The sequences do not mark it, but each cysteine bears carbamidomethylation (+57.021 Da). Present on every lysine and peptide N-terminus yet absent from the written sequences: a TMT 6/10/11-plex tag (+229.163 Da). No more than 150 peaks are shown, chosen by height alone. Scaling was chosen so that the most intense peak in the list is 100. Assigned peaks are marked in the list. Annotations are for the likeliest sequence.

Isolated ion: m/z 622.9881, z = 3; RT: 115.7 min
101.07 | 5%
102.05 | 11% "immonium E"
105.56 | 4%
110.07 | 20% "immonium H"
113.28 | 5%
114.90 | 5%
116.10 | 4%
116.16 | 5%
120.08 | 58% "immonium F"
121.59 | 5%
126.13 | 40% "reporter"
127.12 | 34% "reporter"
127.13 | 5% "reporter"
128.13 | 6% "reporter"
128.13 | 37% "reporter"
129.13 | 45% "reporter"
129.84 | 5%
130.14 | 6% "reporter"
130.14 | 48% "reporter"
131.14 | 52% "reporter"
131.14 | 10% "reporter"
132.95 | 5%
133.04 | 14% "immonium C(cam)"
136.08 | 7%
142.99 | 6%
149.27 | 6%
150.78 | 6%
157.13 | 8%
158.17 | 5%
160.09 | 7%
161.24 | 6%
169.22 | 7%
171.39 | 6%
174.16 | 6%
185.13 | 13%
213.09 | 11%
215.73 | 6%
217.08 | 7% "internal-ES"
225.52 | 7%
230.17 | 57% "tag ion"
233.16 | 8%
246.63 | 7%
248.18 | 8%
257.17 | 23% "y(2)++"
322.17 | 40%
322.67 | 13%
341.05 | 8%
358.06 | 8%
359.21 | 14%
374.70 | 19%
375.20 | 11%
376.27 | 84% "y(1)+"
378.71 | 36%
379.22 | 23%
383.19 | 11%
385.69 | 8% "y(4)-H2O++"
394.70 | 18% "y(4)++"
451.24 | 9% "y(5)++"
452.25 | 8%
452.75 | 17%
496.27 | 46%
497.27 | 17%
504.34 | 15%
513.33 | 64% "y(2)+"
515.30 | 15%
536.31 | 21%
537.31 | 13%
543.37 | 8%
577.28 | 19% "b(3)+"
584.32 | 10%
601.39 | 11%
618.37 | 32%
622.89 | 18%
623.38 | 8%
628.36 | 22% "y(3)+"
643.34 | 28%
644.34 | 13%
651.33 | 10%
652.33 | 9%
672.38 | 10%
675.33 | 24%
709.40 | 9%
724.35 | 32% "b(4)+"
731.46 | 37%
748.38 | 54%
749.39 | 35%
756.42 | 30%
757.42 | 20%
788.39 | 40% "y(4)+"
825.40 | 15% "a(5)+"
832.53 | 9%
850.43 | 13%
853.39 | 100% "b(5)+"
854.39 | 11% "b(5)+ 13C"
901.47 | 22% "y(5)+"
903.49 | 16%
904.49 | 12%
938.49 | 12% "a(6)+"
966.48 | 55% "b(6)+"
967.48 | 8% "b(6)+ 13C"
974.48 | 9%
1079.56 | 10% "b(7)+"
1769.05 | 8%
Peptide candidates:
1) MESFELLCDHK [firm, 98%]
Formula: C76[13C]8H133N17[15N]2O24S2
Mass error: +0.2 ppm
Backbone bonds with an ion: 8 of 10
Source protein: Regulator of microtubule dynamics protein 2 (RMDN2, A0ABI7XH62)
Position in protein: 372-382
Species: Felis catus
Probably co-isolated: EHFLFLTPDCK, charge 3, m/z 622.34; its peaks: b(2)+ = 496.27, y(2)+ = 536.31, b(3)+ = 643.34, y(3)+ = 651.33, y(4)+ = 748.38, b(4)+ = 756.42, b(5)+ = 903.49

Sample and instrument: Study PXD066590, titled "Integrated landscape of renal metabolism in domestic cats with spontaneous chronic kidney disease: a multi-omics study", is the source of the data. The sample originates from Felis catus. Sample conditions: material: kidney cortex. Digested with trypsin. Instrument for these spectra: Orbitrap Fusion Lumos.